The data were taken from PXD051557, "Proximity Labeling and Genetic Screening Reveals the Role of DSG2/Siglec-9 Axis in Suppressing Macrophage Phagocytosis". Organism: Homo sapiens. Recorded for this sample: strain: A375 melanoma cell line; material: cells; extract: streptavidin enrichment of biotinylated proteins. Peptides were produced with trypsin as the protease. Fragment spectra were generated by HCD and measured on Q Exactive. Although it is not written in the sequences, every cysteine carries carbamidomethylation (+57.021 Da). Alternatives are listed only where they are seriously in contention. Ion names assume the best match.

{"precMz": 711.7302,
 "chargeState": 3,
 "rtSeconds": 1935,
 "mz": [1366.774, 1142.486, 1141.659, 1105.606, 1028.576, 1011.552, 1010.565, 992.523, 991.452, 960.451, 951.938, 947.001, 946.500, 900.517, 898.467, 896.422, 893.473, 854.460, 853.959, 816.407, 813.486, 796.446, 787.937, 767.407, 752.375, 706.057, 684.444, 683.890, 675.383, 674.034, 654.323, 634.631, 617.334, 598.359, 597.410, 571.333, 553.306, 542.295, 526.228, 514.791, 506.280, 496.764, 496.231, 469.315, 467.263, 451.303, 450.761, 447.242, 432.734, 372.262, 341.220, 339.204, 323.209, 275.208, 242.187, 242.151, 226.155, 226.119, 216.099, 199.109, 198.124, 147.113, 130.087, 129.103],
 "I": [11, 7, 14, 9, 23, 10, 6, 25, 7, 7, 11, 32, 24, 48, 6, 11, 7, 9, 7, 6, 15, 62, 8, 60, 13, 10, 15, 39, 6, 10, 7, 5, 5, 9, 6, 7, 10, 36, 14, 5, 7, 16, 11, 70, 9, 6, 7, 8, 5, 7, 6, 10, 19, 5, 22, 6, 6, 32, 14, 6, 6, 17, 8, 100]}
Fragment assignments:
* 147.113 = y_1+
* 275.208 = y_2+
* 372.262 = y_3+
* 469.315 = y_4+
* 597.410 = y_5+
* 684.444 = y_6+
* 813.486 = y_7+
* 900.517 = y_8+
* 450.761 = y_8++
* 1028.576 = y_9+
* 514.791 = y_9++
* 1141.659 = y_10+
* 571.333 = y_10++
* 1366.774 = y_12+
* 683.890 = y_12++
* 796.446 = y_15++
* 853.959 = y_16++
* 946.500 = y_18++
* 674.034 = y_19+++
* 242.187 = b_2+
* 542.295 = b_5+
* 767.407 = b_8+
* 432.734 = b_9++
* 992.523 = b_10+
* 496.764 = b_10++
* 1105.606 = b_11+
* 553.306 = b_11++
* 617.334 = b_12++
* 129.103 = y_1-H2O+
* 130.087 = y_1-NH3+
* 451.303 = y_4-H2O+
* 1010.565 = y_9-H2O+
* 1011.552 = y_9-NH3+
* 506.280 = y_9-NH3++
* 675.383 = y_12-NH3++
* 787.937 = y_15-NH3++
* 706.057 = p-NH3+++
* 198.124 = internal-PQ-CO
* 216.099 = internal-QS
* 226.119 = internal-PQ
* 226.155 = internal-KP
* 242.151 = internal-QL
* 323.209 = internal-KPP
* 339.204 = internal-PQL
* 467.263 = internal-PQLQ
* 854.460 = y_16++ isotope
* 947.001 = y_18++ isotope
Peptide call: LKGQDPGAPQLQSESKPPKK (99%)
Molecular formula: C93H157N27O30
Monoisotopic mass: 2132.1590 Da
Error: +4.6 ppm
Backbone bonds with an ion: 16 of 19
Organism: Homo sapiens
Observed mass: 2132.169 Da